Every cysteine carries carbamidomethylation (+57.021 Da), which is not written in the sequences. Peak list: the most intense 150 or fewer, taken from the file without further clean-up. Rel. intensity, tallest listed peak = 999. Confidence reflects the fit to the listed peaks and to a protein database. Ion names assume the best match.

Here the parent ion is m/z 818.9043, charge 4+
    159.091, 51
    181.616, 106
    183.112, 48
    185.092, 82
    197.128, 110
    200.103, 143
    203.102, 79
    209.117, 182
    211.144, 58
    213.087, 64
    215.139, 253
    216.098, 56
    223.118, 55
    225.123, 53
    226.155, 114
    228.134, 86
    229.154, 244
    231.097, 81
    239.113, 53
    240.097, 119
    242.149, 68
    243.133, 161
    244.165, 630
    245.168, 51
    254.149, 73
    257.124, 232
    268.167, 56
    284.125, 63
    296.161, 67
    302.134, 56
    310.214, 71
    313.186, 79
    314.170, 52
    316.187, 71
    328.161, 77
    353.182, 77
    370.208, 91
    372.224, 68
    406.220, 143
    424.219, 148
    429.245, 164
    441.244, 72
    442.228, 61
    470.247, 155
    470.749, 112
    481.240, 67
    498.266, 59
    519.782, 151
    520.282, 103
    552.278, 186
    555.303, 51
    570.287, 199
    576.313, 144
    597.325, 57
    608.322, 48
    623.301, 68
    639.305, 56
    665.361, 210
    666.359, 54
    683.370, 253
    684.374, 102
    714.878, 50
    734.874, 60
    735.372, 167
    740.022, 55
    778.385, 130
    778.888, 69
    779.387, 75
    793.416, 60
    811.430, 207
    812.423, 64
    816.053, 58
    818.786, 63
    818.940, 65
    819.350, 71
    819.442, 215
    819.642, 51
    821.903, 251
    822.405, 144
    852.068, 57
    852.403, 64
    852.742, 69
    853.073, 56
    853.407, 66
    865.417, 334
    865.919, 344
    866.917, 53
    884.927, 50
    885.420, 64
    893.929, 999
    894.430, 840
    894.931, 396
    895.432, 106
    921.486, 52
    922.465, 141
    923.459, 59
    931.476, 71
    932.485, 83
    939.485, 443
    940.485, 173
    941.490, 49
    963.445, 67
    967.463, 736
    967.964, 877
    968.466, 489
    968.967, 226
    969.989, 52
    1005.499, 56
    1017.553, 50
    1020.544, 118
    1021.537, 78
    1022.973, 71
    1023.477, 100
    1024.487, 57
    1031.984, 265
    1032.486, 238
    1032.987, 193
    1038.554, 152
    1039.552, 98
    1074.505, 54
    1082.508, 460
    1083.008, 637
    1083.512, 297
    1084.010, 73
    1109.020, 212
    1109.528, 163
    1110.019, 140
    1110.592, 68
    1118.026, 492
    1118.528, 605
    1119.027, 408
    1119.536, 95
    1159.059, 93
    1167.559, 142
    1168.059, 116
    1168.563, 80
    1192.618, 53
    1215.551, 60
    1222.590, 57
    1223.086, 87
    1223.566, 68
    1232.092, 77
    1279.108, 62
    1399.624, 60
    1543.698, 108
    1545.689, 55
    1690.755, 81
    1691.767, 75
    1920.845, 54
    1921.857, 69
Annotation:
mz,ion
244.165,y2
372.224,y4
429.245,y5
576.313,y6
734.874,y13^2
778.385,y14^2
821.903,y15^2
865.417,y16^2
893.929,y17^2
967.463,y18^2
1031.984,y19^2
1082.508,y20^2
1118.026,y21^2
1167.559,y22^2
243.133,b2
314.170,b3
442.228,b4
570.287,b5
683.370,b6
811.430,b7
939.485,b8
1038.554,b9
226.155,y2-H2O
884.927,y17-H2O^2
885.420,y17-NH3^2
1022.973,y19-H2O^2
1023.477,y19-NH3^2
1109.020,y21-H2O^2
1222.590,y23-H2O^2
225.123,b2-H2O
296.161,b3-H2O
424.219,b4-H2O
552.278,b5-H2O
665.361,b6-H2O
793.416,b7-H2O
922.465,b8-NH3
1020.544,b9-H2O
215.139,a2
200.103,int(AQ)
203.102,int(TE-CO)
213.087,int(TE-H2O)
216.098,int(NT)
228.134,int(QV)
231.097,int(TE)
242.149,int(QI)
257.124,int(QQ)
284.125,int(ATE-H2O)
302.134,int(ATE)
313.186,int(LAQ)
328.161,int(AQQ)
370.208,int(QQI)
441.244,int(LAQQ)
498.266,int(QQIQ)
245.168,y2 iso1
666.359,b6-H2O iso1
684.374,b6 iso1
778.888,y14^2 iso1
779.387,y14^2 iso2
822.405,y15^2 iso1
865.919,y16^2 iso1
894.430,y17^2 iso1
894.931,y17^2 iso2
895.432,y17^2 iso3
940.485,b8 iso1
941.490,b8 iso2
967.964,y18^2 iso1
968.466,y18^2 iso2
968.967,y18^2 iso3
1032.486,y19^2 iso1
1032.987,y19^2 iso2
1039.552,b9 iso1
1083.008,y20^2 iso1
1083.512,y20^2 iso2
1084.010,y20^2 iso3
1109.528,y21-H2O^2 iso1
1118.528,y21^2 iso1
1119.027,y21^2 iso2
1119.536,y21^2 iso3
1168.059,y22^2 iso1
1168.563,y22^2 iso2
1223.086,y23-H2O^2 iso1
Potential peptides:
* ELAQQIQQVATEFGSSSYVRNTCVFGGAPK [near certain]
Mods: only the fixed ones
Calculated mass: 3271.5932 Da
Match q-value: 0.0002
Measured neutral mass: 3271.588 Da
Order not fixed by the main ion series: E1-L2, Y18-V24, G27-A28, P29-K30

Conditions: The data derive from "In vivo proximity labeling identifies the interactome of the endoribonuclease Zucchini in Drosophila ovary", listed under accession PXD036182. Sample species: Drosophila melanogaster. Sample details: material: ovary; extract: streptavidin-enriched biotinylated peptides. Digestion enzyme: trypsin. The instrument in this experiment was Orbitrap Eclipse; ions were fragmented by HCD.